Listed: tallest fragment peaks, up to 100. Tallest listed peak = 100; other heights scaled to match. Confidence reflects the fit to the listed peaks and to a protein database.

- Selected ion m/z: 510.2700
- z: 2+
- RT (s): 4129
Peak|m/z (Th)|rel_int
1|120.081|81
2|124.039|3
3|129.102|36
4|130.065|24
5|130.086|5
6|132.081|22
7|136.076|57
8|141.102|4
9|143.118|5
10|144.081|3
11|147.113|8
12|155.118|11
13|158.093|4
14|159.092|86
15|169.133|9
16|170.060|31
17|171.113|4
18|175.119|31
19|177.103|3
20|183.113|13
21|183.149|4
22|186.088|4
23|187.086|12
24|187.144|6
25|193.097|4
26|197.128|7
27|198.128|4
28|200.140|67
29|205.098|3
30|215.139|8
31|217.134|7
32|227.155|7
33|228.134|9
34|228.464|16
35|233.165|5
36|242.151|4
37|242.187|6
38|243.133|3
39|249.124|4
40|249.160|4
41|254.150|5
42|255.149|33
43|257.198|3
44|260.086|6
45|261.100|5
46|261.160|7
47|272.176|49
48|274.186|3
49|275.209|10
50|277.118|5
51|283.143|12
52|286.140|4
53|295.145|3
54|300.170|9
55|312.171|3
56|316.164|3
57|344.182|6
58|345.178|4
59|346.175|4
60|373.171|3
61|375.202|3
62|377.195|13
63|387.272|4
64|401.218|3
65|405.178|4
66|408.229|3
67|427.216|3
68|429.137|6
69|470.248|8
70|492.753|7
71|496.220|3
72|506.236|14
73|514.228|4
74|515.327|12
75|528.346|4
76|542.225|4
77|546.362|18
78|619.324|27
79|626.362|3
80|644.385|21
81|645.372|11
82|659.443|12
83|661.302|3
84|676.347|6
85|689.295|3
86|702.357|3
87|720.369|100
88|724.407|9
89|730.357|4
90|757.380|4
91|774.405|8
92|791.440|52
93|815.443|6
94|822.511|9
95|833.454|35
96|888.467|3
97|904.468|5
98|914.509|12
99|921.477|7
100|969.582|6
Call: WLTLEVCR
Confidence: 0.99
Modifications: none
Theoretical neutral mass: 1018.5270 Da
Error: -1.5 ppm
Explained intensity: 32%
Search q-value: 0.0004
Stretches of unproven order: V6-C7
Peaks accounted for: 158.09: y1-NH3+ | 159.09: immonium W | 175.12: y1+ | 261.10: y2-NH3+ | 272.18: a2+ | 300.17: b2+ | 344.18: TLE internal | 377.20: y3+ | 401.22: b3+ | 408.23: y7-H2O++ | 506.24: y4+ | 619.32: y5+ | 702.36: y6-H2O+ | 720.37: y6+ | 724.41: b6-H2O+ | 815.44: y7-H2O+ | 833.45: y7+
Probably mixed in: NLFEQLVR [z=2] - 228.13: b2+ | 274.19: y2+ | 375.20: b3+ | 387.27: y3+ | 515.33: y4+ | 791.44: y6+

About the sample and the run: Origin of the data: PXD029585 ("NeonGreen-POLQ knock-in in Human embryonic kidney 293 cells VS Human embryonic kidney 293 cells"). Derived from Homo sapiens. Conditions of this sample: strain: HEK-293T; material: nuclear extract; extract: mNeonGreen-Trap immunoprecipitation. Proteins were cut into peptides with trypsin. The instrument in this experiment was Orbitrap Exploris 480; ions were fragmented by HCD.